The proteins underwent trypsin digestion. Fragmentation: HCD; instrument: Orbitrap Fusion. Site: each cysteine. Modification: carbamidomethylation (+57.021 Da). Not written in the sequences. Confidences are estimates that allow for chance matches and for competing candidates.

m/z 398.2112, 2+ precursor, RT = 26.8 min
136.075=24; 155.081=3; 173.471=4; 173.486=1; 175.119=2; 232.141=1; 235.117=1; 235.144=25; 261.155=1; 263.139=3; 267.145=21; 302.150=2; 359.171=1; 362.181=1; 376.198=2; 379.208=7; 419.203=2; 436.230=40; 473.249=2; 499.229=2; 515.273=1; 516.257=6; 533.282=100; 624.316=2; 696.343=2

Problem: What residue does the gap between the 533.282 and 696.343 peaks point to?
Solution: Spacing 163.061 -> tyrosine (Y), residue mass 163.063.

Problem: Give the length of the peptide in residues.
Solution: Residues: 7.

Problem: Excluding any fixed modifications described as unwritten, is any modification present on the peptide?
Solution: No, there is none to report.

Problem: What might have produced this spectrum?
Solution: VYPGFGR (high)

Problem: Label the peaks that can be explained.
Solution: immonium Y = 136.075, internal PG = 155.081, y1 = 175.119, y2 = 232.141, a2 = 235.144, b2 = 263.139, y5^2 = 267.145, internal PGF = 302.150, internal PGFG = 359.171, y3-NH3 = 362.181, y3 = 379.208, y4-NH3 = 419.203, y4 = 436.230, y5-NH3 = 516.257, y5 = 533.282, y6 = 696.343

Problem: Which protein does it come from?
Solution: 60S ribosomal protein L24 (rpl24a, B6K1Y1), residues 13 to 19 (shared; other genes: 1).

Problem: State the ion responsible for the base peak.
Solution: The ion y5 accounts for m/z 533.282: the last 5 residues (PGFGR), charge 1+.